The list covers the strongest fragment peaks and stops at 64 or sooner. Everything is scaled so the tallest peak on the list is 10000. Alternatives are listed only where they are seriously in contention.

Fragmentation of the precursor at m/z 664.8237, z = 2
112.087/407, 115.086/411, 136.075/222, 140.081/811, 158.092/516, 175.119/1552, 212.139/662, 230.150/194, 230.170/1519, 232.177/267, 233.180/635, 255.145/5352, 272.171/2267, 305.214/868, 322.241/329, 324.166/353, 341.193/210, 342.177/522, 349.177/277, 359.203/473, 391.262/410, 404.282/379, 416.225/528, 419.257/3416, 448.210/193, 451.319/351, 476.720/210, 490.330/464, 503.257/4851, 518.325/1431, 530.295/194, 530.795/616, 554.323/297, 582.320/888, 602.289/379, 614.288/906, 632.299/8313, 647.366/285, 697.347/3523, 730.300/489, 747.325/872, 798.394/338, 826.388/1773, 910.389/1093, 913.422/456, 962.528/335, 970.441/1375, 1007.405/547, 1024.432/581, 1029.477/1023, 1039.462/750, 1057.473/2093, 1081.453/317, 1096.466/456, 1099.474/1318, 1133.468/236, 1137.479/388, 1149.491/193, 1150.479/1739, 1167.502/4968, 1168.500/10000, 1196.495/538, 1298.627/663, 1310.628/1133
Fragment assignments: y1 +R at 175.119, y2 +P at 272.171, y3 +S at 359.203, y4 +G at 416.225, y5 +S at 503.257, y6 +E at 632.299, y7 +D at 747.325, y8 +Y at 910.389, b1 +(tmtpro)-N at 419.257, b2 +Y at 582.320, b3 +D at 697.347, b4 +E at 826.388, b5 +S at 913.422, b6 +G at 970.441, b7 +S at 1057.473, y1-NH3 at 158.092, y2-NH3 at 255.145, y3-H2O at 341.193, y3-NH3 at 342.177, y6-H2O at 614.288, y7-NH3 at 730.300, b7-H2O at 1039.462, a1 at 391.262, a2 at 554.323, a4 at 798.394, a7 at 1029.477, immonium R-NH3 at 112.087, immonium Y at 136.075, whole tag at 305.214
Putative peptide: (tmtpro)-NYDESGSPR, probability 99%
Modified residues: a TMTpro tag on the N-terminus | Precursor mass error: -0.0 ppm | Explained intensity: 58% | Source protein: COP9 signalosome complex subunit 2 (Cops2, P61202) | Position in protein: 264-272 | Species: Mus musculus | Measured neutral mass: 1327.633 Da

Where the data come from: The sample is from Mus musculus. The sample: strain: C57BL/6J; genotype: wild type; mixed in run: ages 6, 15, 24 and 30 months. The digest was prepared with trypsin. MS/MS acquired on Orbitrap Fusion Lumos.